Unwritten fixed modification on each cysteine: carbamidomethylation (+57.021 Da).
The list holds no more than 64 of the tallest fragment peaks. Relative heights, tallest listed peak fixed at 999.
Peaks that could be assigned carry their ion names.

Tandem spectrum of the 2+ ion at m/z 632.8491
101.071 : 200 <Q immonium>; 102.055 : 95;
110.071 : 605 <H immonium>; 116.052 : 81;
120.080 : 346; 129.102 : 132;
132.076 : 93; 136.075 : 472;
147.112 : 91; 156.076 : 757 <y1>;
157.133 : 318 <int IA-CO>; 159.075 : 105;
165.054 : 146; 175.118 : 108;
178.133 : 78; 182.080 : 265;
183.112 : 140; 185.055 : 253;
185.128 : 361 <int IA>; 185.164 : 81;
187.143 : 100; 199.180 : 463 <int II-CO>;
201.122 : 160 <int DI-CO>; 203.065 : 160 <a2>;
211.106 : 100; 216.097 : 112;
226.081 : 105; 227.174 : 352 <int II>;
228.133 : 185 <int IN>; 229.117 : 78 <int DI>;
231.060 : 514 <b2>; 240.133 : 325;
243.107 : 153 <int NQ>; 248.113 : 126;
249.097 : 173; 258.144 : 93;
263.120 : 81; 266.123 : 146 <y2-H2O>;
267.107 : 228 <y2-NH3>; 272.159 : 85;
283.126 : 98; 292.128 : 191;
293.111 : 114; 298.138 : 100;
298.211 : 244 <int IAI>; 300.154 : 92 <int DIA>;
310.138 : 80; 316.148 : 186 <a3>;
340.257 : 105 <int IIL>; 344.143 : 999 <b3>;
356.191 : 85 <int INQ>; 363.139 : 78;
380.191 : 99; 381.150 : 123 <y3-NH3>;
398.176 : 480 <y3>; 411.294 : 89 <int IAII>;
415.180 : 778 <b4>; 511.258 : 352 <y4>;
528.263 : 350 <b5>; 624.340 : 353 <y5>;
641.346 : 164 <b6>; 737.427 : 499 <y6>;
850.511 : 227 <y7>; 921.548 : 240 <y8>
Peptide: DDIAIILINQH
Confidence in the match: 0.99
Chemical formula: C56H93N15O18
Theoretical neutral mass: 1263.6823 Da
Precursor error: +1.1 ppm
Explained intensity: 69%
Backbone bonds with an ion: 8 of 10
Protein match: V-type proton ATPase subunit F (bma-vha-9, A0A1I9G267)
Residues whose order the peaks leave open: N9-Q10

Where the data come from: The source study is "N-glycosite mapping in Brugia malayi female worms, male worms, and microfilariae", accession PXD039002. The sample analysed here came from Brugia malayi. Recorded for this sample: material: microfilariae; time: microfilariae; treatment: PNGase F deglycosylation in 18O water; extract: total tryptic peptides (no enrichment). The protease used was trypsin. Instrument: Q Exactive; fragmentation: HCD.